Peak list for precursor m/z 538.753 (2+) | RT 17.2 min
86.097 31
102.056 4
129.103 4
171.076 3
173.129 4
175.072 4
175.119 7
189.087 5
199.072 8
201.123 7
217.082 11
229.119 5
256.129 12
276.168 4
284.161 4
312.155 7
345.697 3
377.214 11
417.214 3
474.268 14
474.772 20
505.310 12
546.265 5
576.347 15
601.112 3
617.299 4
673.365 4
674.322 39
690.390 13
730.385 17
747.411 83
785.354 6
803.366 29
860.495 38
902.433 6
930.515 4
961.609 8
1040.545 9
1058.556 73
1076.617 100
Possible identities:
#1 SSVEGAENQR, probability 0.99
Matched intensity: 18%; Cleavages seen: 6 of 9; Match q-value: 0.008; Source protein: Nuclear receptor coactivator 3 (NCOA3, Q9Y6Q9); Residues: 601-610; Organism: Homo sapiens; Precursor neutral mass: 1075.491 Da; Stretches of unproven order: E7-Q9
Annotated peaks:
102.056: E immonium
175.072: b2+
175.119: y1+
256.129: b3-H2O+
546.265: y4+
617.299: y5+
674.322: y6+
785.354: y7-H2O+
803.366: y7+
902.433: y8+
Further peaks fit a co-eluting peptide: ESIGNAKTTR (2+, m/z 538.79): b2+ 217.082, y2+ 276.168, y3+ 377.214, y4+ 505.310, y5+ 576.347, y6+ 690.390, y7+ 747.411, y8+ 860.495

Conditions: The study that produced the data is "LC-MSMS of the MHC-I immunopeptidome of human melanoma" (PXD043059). Origin (species): Homo sapiens. Experimental condition: extract: MHC class I immunoprecipitated peptides. Take into account that no protease digestion was applied to these peptides. These spectra were measured on orbitrap.